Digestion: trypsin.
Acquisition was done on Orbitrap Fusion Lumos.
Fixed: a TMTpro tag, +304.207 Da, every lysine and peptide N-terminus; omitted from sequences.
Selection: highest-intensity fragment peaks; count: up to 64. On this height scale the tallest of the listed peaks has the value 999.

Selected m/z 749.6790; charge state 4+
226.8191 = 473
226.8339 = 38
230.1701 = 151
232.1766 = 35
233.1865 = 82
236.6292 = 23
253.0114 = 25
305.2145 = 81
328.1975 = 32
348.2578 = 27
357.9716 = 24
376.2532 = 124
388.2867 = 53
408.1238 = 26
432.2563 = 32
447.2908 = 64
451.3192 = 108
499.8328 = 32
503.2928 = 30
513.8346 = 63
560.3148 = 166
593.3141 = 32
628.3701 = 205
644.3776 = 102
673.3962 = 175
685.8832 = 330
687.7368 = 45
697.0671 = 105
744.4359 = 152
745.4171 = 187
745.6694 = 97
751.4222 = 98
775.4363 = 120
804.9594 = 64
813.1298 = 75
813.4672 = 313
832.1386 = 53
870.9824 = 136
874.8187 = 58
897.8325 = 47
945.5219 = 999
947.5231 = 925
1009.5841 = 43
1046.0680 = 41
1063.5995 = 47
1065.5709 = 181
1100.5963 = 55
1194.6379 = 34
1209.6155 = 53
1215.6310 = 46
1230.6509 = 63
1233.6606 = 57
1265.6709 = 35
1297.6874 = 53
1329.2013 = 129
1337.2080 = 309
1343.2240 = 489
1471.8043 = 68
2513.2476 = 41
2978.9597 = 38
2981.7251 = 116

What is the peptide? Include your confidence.
AAFKNDDQKSAYALGASLGR
Confidence in the match: highly likely, 90%

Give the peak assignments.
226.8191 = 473 n/a
226.8339 = 38 n/a
230.1701 = 151 n/a
232.1766 = 35 n/a
233.1865 = 82 n/a
236.6292 = 23 n/a
253.0114 = 25 n/a
305.2145 = 81 tag ion
328.1975 = 32 y3-NH3
348.2578 = 27 a1
357.9716 = 24 n/a
376.2532 = 124 b1
388.2867 = 53 n/a
408.1238 = 26 n/a
432.2563 = 32 y4
447.2908 = 64 b2
451.3192 = 108 n/a
499.8328 = 32 n/a
503.2928 = 30 y5
513.8346 = 63 b4^2
560.3148 = 166 y6
593.3141 = 32 n/a
628.3701 = 205 b6^2
644.3776 = 102 b9^3
673.3962 = 175 y7
685.8832 = 330 b7^2
687.7368 = 45 n/a
697.0671 = 105 b11^3
744.4359 = 152 y8
745.4171 = 187 precursor-NH3^4
745.6694 = 97 precursor-NH3^4 iso1
751.4222 = 98 b12^3
775.4363 = 120 n/a
804.9594 = 64 y13-NH3^2
813.1298 = 75 n/a
813.4672 = 313 y13^2
832.1386 = 53 n/a
870.9824 = 136 y14^2
874.8187 = 58 n/a
897.8325 = 47 n/a
945.5219 = 999 n/a
947.5231 = 925 n/a
1009.5841 = 43 b10^2
1046.0680 = 41 n/a
1063.5995 = 47 n/a
1065.5709 = 181 y11
1100.5963 = 55 n/a
1194.6379 = 34 n/a
1209.6155 = 53 n/a
1215.6310 = 46 n/a
1230.6509 = 63 n/a
1233.6606 = 57 n/a
1265.6709 = 35 n/a
1297.6874 = 53 n/a
1329.2013 = 129 n/a
1337.2080 = 309 n/a
1343.2240 = 489 n/a
1471.8043 = 68 n/a
2513.2476 = 41 n/a
2978.9597 = 38 n/a
2981.7251 = 116 n/a

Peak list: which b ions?
b1, b2, b4, b6, b7, b9, b10, b11 and b12.

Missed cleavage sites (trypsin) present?
2 found, after K4 and K9.

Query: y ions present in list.
y4, y5, y6, y7, y8, y11, y13 and y14.